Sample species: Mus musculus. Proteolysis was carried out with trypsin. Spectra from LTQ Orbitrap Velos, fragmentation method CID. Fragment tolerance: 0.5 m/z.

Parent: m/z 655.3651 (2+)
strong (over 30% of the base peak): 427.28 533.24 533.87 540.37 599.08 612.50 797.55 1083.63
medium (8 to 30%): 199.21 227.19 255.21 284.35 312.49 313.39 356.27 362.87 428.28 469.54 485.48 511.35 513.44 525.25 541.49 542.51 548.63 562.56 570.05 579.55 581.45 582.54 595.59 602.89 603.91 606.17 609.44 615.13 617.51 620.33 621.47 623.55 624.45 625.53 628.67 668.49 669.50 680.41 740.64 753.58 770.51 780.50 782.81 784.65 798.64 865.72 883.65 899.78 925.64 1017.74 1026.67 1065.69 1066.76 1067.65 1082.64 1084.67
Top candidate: IIGTQEQLNQR(+10)
Posterior probability: 99%
Close rivals: none close
Molecular formula: C48[13C]6H94N14[15N]4O19
Precursor error: +10.0 ppm
Backbone bonds with an ion: 9 of 10
Taxon: Mus musculus
Neutral mass: 1308.716 Da
Residues whose order the peaks leave open: Q10-R11
Ion assignments: 313.39 y2+, 427.28 y3+, 540.37 y4+, 668.49 y5+, 797.55 y6+, 925.64 y7+, 1026.67 y8+, 1083.63 y9+, 542.51 y9++, 599.08 y10++, 227.19 b2+, 284.35 b3+, 513.44 b5+, 770.51 b7+, 883.65 b8+, 780.50 y6-NH3+, 199.21 a2+, 428.28 y3+ M+1, 541.49 y4+ M+1, 669.50 y5+ M+1, 798.64 y6+ M+1, 1084.67 y9+ M+1